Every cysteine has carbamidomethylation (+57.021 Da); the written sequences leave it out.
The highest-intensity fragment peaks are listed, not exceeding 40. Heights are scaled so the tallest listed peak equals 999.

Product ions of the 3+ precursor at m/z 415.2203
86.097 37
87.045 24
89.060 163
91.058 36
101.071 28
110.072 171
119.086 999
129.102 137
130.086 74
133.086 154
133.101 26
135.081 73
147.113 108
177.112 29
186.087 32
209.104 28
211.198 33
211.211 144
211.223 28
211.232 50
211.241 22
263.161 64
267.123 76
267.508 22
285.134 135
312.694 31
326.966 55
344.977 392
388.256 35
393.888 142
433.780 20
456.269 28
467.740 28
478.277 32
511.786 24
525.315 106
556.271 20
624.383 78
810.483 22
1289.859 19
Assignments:
101.071  Q immonium
110.072  H immonium
129.102  y1-H2O
130.086  y1-NH3
147.113  y1
263.161  y5++
312.694  y6++
388.256  y4
393.888  precursor-CH4SO+++
456.269  y9++
511.786  y10-NH3++
525.315  y5
556.271  b6-CH4SO
624.383  y6
810.483  y8
Proposed sequence: M(ox)GQTSVVHAAVK (99%)
Formula: C52H90N16O17S
From protein: Sulfur oxidation protein (SoxY) (soxY, Q0K5U4)
Position in protein: 119-130
Measured neutral mass: 1242.639 Da
Residues whose order the peaks leave open: M1-Q3, S5-V6, A9-V11

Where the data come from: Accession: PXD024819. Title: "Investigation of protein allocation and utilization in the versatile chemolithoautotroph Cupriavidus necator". Derived from Cupriavidus necator H16. Experimental condition: strain: H16 (DSM 428); genome: GCA_000009285.2; material: whole cells; setting: chemostat steady state; medium: minimal medium, ammonium limitation (fructose carbon source); dilution rate: 0.20 per hour. Cleaved with trypsin. Fragmentation: HCD; instrument: Q Exactive HF.